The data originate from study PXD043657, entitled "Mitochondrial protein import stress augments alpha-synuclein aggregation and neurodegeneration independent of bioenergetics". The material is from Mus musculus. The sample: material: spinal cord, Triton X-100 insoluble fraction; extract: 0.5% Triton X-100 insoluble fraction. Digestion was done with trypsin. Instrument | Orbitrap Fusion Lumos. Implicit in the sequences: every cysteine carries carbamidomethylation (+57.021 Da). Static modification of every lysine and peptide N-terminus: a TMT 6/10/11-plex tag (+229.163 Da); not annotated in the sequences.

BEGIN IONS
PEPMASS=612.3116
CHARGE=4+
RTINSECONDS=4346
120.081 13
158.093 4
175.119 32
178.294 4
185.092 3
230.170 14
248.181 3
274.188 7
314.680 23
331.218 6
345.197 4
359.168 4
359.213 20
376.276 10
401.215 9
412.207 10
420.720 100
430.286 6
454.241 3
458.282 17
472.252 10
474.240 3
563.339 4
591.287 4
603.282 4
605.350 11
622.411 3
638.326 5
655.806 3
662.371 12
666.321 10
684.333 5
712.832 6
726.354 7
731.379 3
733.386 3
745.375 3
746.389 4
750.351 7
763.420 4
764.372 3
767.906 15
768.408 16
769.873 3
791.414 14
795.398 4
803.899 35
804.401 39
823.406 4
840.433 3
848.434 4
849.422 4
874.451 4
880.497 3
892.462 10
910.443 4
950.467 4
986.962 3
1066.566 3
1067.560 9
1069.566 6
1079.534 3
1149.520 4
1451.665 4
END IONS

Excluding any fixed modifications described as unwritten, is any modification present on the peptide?
Modifications to report: none.

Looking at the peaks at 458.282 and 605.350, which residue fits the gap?
The gap is 147.068, which matches phenylalanine (F), residue mass 147.068.

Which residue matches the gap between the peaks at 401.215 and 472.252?
The gap is 71.037, which matches alanine (A), residue mass 71.037.

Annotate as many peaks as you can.
imm(F) = 120.081 | y1-NH3 = 158.093 | y1 = 175.119 | whole tag = 230.170 | y5^2 = 314.680 | a1 = 331.218 | internal SRD = 359.168 | b1 = 359.213 | y3 = 401.215 | y7-NH3^2 = 412.207 | y7^2 = 420.720 | a2 = 430.286 | y4-H2O = 454.241 | b2 = 458.282 | y4 = 472.252 | y10-NH3^2 = 591.287 | b3 = 605.350 | y11-NH3^2 = 655.806 | b4 = 662.371 | internal PDRAPE = 666.321 | y12-NH3^2 = 712.832 | y6-NH3 = 726.354 | b11^2 = 746.389 | a5 = 763.420 | b5 = 791.414 | b12^2 = 803.899 | b12^2 iso1 = 804.401 | y7-NH3 = 823.406 | y7 = 840.433 | b6-H2O = 874.451 | b6 = 892.462

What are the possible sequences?
EVFGETLNESRDPDRAPER [near certain, 99%]

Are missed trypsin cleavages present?
2 missed: after R11 and R15.

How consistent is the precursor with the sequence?
The calculated m/z equals 612.3095; accordingly, the error equals +3.5 ppm.